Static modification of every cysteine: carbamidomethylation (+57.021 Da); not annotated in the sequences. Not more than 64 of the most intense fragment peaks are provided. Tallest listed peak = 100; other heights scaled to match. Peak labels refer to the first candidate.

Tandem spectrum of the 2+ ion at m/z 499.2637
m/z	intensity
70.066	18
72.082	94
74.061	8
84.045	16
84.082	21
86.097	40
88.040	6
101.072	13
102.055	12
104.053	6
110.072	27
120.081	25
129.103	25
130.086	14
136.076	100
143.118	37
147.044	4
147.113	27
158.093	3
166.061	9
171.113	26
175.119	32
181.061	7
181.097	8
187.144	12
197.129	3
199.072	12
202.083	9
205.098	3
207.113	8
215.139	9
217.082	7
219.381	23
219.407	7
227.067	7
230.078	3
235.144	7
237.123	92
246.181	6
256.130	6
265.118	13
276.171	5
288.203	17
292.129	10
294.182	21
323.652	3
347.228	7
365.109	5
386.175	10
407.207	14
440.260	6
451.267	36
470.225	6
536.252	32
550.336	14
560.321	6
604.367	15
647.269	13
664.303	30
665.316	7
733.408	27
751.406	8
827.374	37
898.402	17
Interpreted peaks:
mz,ion
147.113,y1 +K
246.181,y2 +V
347.228,y3 +T
604.367,y6 +SVA
733.408,y7 +E
265.118,b2 +TY
129.103,y1-H2O
130.086,y1-NH3
74.061,a1
237.123,a2
72.082,immonium V
84.045,immonium E-H2O
84.082,immonium K-NH3
102.055,immonium E
136.076,immonium Y
Candidate: TYESVATVK (confidence 99%)
PTMs: none
Molecular formula: C44H72N10O16
Calculated mass: 996.5128 Da
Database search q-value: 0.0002
Source protein: Intermembrane lipid transfer protein Vps13 (Vps13, A1Z713)
Taxon: Drosophila melanogaster
Observed mass: 996.513 Da
Residues whose order the peaks leave open: T1-Y2, S4-A6
Looks chimeric with: VAYQEMTR (2+), giving b2 171.113, y1 175.119, y3 407.207, y4 536.252, y5 664.303, y6 827.374, y7 898.402

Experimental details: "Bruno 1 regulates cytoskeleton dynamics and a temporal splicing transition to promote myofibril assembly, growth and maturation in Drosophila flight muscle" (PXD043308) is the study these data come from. Organism(s): Drosophila melanogaster. Proteins were digested with trypsin. Instrument = Q Exactive HF; fragmentation = HCD.